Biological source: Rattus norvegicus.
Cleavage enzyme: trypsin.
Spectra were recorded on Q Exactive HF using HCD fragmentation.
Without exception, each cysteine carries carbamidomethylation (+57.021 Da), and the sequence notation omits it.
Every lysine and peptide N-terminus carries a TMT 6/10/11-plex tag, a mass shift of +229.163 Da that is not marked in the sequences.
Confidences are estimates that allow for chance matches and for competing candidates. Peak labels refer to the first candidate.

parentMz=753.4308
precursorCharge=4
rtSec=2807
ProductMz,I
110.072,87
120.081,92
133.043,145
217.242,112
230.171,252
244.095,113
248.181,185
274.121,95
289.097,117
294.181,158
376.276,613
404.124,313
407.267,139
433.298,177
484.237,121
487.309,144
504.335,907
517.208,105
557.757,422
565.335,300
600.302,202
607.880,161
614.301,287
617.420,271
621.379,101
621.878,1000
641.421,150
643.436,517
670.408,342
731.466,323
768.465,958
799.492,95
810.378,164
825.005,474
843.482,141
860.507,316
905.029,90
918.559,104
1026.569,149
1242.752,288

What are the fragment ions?
y(1)	376.276
y(2)	504.335
y(3)	617.420
y(4)	731.466
y(5)	860.507
b(6)++	565.335
b(7)	1242.752
b(7)++	621.878
b(8)++	670.408
b(10)++	768.465
b(11)++	825.005
b(12)++	905.029
b(14)++	1026.569
y(2)-NH3	487.309
y(5)-NH3	843.482
EN internal	244.095
IC internal	274.121
CQ internal	289.097
PPV internal	294.181
CQD internal	404.124
LPPV internal	407.267
ICQD internal	517.208
immonium C(cam)	133.043
cleaved tag	230.171

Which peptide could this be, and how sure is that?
{"ALKDENLPPVICQDVENLQK": "99%"}